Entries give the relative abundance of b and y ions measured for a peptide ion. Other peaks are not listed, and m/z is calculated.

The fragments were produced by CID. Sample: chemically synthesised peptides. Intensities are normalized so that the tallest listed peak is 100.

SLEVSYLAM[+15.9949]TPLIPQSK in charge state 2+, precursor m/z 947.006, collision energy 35
442.266 / 2 [y8^2]
459.256 / 100 [y4]
572.340 / 4 [y5]
679.330 / 1 [b6]
782.477 / 18 [y7]
792.414 / 4 [b7]
846.948 / 2 [y15^2]
863.451 / 2 [b8]
883.525 / 10 [y8]
1010.486 / 4 [b9]
1030.560 / 5 [y9]
1101.597 / 9 [y10]
1111.534 / 10 [b10]
1214.681 / 4 [y11]
1321.671 / 3 [b12]
1377.745 / 1 [y12]
1434.755 / 59 [b13]

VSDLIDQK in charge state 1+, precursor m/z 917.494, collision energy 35
275.171 / 22 [y2]
302.135 / 14 [b3]
390.198 / 52 [y3]
415.219 / 23 [b4]
503.282 / 22 [y4]
528.303 / 36 [b5]
616.366 / 100 [y5]
643.330 / 37 [b6]
731.393 / 29 [y6]
771.388 / 29 [b7]
818.425 / 10 [y7]

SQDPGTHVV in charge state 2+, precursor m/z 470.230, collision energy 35
216.098 / 45 [b2]
217.155 / 5 [y2]
305.171 / 1 [y6^2]
331.125 / 58 [b3]
354.214 / 4 [y3]
362.156 / 3 [b7^2]
411.691 / 18 [b8^2]
426.714 / 3 [y8^2]
428.178 / 1 [b4]
455.261 / 2 [y4]
512.283 / 4 [y5]
586.247 / 3 [b6]
609.336 / 100 [y6]
723.306 / 3 [b7]
724.362 / 90 [y7]
822.374 / 3 [b8]

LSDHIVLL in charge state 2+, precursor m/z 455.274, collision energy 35
132.102 / 8 [y1]
201.123 / 2 [b2]
245.186 / 42 [y2]
333.184 / 2 [b6^2]
344.254 / 2 [y3]
389.727 / 26 [b7^2]
398.732 / 2 [y7^2]
566.293 / 4 [b5]
665.362 / 65 [b6]
709.424 / 5 [y6]
778.446 / 100 [b7]

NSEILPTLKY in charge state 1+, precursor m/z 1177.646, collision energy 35
423.260 / 3 [y3]
444.209 / 7 [b4]
524.308 / 2 [y4]
557.293 / 9 [b5]
621.361 / 100 [y5]
654.346 / 2 [b6]
734.445 / 24 [y6]
755.393 / 9 [b7]
847.529 / 13 [y7]
868.477 / 22 [b8]
976.571 / 5 [y8]
996.572 / 7 [b9]
1063.603 / 5 [y9]

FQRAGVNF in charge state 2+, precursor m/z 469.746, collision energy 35
166.086 / 23 [y1]
276.134 / 27 [b2]
280.129 / 55 [y2]
330.185 / 2 [b6^2]
332.182 / 1 [y6^2]
379.198 / 69 [y3]
387.206 / 79 [b7^2]
396.212 / 11 [y7^2]
432.235 / 28 [b3]
436.219 / 6 [y4]
503.272 / 13 [b4]
507.256 / 15 [y5]
560.294 / 10 [b5]
659.362 / 100 [b6]
663.357 / 59 [y6]
773.405 / 41 [b7]
791.416 / 9 [y7]

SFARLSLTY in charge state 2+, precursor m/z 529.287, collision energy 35
182.081 / 46 [y1]
235.108 / 8 [b2]
283.129 / 54 [y2]
396.213 / 15 [y3]
438.751 / 54 [b8^2]
575.330 / 23 [b5]
662.362 / 31 [b6]
775.446 / 77 [b7]
823.467 / 23 [y7]
876.494 / 100 [b8]